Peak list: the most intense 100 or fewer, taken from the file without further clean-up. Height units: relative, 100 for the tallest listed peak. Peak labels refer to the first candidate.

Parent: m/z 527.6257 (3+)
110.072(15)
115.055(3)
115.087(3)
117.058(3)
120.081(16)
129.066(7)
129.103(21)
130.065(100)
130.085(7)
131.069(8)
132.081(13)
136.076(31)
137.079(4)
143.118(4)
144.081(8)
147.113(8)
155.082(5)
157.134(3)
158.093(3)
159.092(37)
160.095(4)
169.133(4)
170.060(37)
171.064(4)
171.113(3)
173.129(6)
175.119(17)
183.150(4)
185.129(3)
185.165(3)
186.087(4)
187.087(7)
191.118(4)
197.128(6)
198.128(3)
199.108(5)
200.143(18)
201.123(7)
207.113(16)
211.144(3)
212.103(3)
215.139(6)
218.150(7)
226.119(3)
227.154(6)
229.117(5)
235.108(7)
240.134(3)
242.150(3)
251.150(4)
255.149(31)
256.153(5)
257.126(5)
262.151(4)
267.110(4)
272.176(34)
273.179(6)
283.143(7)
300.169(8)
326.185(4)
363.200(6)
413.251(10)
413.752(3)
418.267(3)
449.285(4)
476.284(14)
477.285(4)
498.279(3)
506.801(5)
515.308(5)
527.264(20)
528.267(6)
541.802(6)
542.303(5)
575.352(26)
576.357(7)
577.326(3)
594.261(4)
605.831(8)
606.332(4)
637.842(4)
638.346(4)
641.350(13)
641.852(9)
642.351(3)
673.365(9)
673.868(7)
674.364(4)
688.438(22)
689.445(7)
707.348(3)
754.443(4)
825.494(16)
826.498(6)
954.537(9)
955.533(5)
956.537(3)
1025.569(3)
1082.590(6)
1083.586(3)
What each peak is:
| m/z | ion |
|---|---|
| 175.119 | y1 |
| 262.151 | y2 |
| 363.200 | y3 |
| 476.284 | y4 |
| 575.352 | y5 |
| 688.438 | y6 |
| 825.494 | y7 |
| 413.251 | y7(2+) |
| 954.537 | y8 |
| 1025.569 | y9 |
| 1082.590 | y10 |
| 541.802 | y10(2+) |
| 577.326 | y11(2+) |
| 605.831 | y12(2+) |
| 641.350 | y13(2+) |
| 300.169 | b2 |
| 158.093 | y1-NH3 |
| 272.176 | a2 |
| 186.087 | int. GAG |
| 242.150 | int. LAG |
| 257.126 | int. AGAG |
| 110.072 | H immonium |
| 159.092 | W immonium |
| 160.095 | W immonium 13C |
| 273.179 | a2 13C |
| 413.752 | y7(2+) 13C |
| 477.285 | y4 13C |
| 542.303 | y10(2+) 13C |
| 576.357 | y5 13C |
| 606.332 | y12(2+) 13C |
| 641.852 | y13(2+) 13C |
| 642.351 | y13(2+) 13C2 |
| 689.445 | y6 13C |
| 826.498 | y7 13C |
| 955.533 | y8 13C |
| 956.537 | y8 13C2 |
| 1083.586 | y10 13C |
Candidates, best first:
1. WLAGAGAEHLVLTSR, probability 99%
Calculated mass: 1579.8471 Da
Intensity explained: 38%
Cleavages seen: 13 of 14

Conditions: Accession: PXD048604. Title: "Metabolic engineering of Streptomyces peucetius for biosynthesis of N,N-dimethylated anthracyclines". The sample material stems from Streptomyces peucetius subsp. caesius. The digestion used trypsin. For these measurements the instrument was Q Exactive HF and fragmentation was done by HCD.